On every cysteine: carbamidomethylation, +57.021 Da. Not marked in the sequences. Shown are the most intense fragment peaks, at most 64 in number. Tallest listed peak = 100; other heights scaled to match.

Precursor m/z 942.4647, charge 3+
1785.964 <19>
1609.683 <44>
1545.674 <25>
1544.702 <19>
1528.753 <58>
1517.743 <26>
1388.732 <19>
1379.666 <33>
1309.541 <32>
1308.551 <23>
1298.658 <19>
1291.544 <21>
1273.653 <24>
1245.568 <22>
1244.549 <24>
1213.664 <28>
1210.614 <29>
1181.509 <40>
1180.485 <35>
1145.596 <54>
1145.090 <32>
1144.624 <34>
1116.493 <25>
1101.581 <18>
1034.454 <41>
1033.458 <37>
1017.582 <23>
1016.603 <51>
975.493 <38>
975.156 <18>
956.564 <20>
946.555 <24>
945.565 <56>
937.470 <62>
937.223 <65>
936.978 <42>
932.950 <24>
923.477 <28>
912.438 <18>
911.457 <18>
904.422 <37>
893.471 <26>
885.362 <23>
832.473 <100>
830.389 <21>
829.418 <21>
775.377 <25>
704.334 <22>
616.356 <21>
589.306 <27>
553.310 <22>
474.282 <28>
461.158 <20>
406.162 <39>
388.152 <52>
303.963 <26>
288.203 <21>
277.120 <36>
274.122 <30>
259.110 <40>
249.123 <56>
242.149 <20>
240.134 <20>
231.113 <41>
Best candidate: EFEMSN[+0.9840]LQSKIEDEQALGMQLQKK (60%); else EFEMSNLQ[+0.9840]SKIEDEQALGMQLQKK (25%)
The fragments leave the site open.
Explained peaks for the first candidate:
242.149	int. ALG
249.123	a2
259.110	b2-H2O
277.120	b2
388.152	b3-H2O
406.162	b3
832.473	y7
923.477	y16++
945.565	y8
1016.603	y9
1101.581	y19++
1145.090	y20++
1145.596	y20++ 13C
1210.614	y21++
1388.732	y12
1517.743	y13

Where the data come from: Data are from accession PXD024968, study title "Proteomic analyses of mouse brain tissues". Biological source: Mus musculus. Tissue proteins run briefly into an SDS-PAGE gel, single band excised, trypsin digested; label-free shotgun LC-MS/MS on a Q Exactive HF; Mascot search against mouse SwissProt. Proteolysis was carried out with trypsin. Acquisition details: instrument Q Exactive HF, fragmentation HCD.